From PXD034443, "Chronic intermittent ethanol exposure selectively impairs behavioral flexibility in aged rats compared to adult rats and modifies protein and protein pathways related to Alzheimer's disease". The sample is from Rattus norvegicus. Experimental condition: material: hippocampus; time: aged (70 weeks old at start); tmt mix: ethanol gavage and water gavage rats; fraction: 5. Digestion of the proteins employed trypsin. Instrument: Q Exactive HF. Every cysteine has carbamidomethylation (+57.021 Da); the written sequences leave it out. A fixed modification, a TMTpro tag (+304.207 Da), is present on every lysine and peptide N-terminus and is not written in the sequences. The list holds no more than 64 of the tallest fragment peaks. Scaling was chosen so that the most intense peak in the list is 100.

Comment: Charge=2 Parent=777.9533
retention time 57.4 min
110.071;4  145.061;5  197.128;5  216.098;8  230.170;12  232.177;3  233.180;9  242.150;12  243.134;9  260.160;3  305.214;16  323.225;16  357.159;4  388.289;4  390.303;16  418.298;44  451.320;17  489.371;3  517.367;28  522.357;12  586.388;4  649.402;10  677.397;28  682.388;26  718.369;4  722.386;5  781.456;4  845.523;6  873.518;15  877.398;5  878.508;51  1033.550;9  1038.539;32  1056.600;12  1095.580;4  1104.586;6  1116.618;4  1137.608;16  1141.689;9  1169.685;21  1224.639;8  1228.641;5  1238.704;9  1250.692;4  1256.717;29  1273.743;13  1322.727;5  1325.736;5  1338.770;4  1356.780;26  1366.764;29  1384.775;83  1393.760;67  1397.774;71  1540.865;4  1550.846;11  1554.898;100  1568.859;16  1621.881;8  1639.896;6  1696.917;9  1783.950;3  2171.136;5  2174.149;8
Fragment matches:
451.320,y1+
522.357,y2+
682.388,y3+
781.456,y4+
878.508,y5+
1038.539,y6+
1137.608,y7+
418.298,b1+
517.367,b2+
677.397,b3+
873.518,b5+
1033.550,b6+
1104.586,b7+
390.303,a1+
489.371,a2+
649.402,a3+
845.523,a5+
1554.898,prec+
357.159,int. VCP
305.214,tag ion
Best hit: LVCPVCAK [almost certain, 99%]
PTMs: only the fixed ones; Theoretical neutral mass: 1553.8919 Da; Error: +0.1 ppm; Explained intensity: 43%; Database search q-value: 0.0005; Source protein: Ubiquitin carboxyl-terminal hydrolase 19 (Usp19, Q6J1Y9); Protein positions: 693-700